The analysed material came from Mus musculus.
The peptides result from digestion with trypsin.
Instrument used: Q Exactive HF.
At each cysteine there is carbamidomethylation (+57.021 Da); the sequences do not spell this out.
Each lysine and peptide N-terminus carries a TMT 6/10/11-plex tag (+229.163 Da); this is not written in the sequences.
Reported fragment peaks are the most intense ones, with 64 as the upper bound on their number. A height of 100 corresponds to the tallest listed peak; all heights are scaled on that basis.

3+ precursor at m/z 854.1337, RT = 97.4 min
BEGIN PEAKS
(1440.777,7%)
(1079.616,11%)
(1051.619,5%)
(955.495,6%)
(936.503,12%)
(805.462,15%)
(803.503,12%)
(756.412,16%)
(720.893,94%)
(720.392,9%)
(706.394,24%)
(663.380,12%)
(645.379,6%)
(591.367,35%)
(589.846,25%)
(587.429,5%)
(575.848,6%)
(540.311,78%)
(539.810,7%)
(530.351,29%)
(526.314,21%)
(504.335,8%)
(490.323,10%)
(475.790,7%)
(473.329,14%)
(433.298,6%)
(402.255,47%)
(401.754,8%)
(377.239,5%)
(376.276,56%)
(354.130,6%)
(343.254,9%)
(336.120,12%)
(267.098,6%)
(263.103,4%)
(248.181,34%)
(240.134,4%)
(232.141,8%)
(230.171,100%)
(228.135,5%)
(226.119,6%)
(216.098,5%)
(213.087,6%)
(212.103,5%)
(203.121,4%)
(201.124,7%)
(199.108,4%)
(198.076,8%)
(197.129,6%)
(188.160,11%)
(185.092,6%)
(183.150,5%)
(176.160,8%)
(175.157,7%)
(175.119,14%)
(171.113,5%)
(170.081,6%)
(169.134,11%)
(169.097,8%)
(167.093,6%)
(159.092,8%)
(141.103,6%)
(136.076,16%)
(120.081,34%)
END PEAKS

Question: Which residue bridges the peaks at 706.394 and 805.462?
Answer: Observed 99.068, residue mass 99.068, matched to valine (V).

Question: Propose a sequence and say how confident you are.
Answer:
1. KTDFEVFDALMVDSQK (99%)

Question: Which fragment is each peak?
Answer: 120.08 -> imm(F), 216.10 -> internal-SQ, 230.17 -> tag ion, 263.10 -> internal-DF, 376.28 -> y1, 402.26 -> b3²⁺, 475.79 -> b4²⁺, 504.34 -> y2, 540.31 -> b5²⁺, 587.43 -> b1, 589.85 -> b6²⁺, 591.37 -> y3, 663.38 -> b7²⁺, 706.39 -> y4, 720.89 -> b8²⁺, 756.41 -> b9²⁺, 803.50 -> b3, 805.46 -> y5, 936.50 -> y6, 1051.62 -> a5, 1079.62 -> b5, 1440.78 -> b8

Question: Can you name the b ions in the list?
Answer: b1, b3, b4, b5, b6, b7, b8 and b9.

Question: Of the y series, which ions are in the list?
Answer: y1, y2, y3, y4, y5 and y6.